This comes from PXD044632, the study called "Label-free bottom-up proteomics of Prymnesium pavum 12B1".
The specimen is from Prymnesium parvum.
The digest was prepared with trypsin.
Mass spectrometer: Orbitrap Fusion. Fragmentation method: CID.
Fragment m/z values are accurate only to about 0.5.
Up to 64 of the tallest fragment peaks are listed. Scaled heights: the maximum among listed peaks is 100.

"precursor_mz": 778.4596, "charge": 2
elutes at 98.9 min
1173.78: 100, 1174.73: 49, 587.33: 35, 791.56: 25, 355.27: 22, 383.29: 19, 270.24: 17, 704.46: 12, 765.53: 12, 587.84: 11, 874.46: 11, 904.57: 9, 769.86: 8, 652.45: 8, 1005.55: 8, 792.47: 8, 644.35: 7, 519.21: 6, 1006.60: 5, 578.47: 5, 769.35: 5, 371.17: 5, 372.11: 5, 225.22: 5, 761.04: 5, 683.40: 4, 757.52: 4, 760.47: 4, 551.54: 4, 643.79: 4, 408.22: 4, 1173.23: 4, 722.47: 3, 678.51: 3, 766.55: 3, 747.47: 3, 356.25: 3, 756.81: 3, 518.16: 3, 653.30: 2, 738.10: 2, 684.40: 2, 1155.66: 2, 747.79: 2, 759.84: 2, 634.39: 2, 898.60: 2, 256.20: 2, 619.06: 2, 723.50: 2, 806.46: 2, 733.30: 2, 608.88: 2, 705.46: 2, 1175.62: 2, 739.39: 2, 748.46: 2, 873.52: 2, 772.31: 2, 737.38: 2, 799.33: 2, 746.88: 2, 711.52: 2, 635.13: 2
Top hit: LGVIPATISPYVVAR, probability 90%
Chemical formula: C73H122N18O19 | Precursor error: -5.6 ppm | Protein: 3-hydroxyisobutyryl-coenzyme A hydrolase (AB1Y20_014266, A0AB34IGK3) | Species: Prymnesium parvum
Annotated peaks: 270.24 is b3, 355.27 is a4, 383.29 is b4, 551.54 is b6, 587.33 is y11(2+), 634.39 is b7-H2O, 652.45 is b7, 653.30 is b7 M+1, 704.46 is y6, 705.46 is y6 M+1, 747.47 is b8-H2O, 765.53 is b8, 766.55 is b8 M+1, 791.56 is y7, 792.47 is y7 M+1, 904.57 is y8, 1005.55 is y9, 1006.60 is y9 M+1, 1155.66 is y11-H2O, 1173.78 is y11, 1174.73 is y11 M+1